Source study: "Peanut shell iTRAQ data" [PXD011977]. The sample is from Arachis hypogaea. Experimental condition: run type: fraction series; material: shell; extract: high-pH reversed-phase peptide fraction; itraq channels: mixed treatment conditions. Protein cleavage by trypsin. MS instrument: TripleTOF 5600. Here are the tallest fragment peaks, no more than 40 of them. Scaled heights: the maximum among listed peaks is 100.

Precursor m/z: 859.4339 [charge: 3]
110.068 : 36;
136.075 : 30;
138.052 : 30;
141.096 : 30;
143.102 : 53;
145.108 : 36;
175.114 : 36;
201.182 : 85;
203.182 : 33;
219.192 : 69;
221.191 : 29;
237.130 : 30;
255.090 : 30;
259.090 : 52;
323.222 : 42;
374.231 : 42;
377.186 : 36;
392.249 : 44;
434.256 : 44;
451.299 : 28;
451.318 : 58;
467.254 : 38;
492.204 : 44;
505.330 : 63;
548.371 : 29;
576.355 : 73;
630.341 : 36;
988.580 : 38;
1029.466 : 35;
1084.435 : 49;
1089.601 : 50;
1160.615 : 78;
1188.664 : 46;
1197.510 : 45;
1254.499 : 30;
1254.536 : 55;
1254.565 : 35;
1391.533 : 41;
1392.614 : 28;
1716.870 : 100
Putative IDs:
1. (itraq8)-SIAPGSIGVVHGIGYEQDDSDR	fairly high, 90%
Calculated monoisotopic mass: 2575.2821 Da
Precursor mass error: -0.9 ppm
Cleavages seen: 8 of 21
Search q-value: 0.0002
Source protein: RING-type E3 ubiquitin transferase (Ahy_A10g047014, A0A445B1C0)
Protein positions: 1400-1421
Order taken from the database: P4-H11, G14-D18, S20-R22
Peak labels:
ion	m/z
y3	377.186
y4	492.204
y9	1084.435
y10	1197.510
y11	1254.536
b1	392.249
b2	505.330
b3	576.355
a3	548.371
imm Y	136.075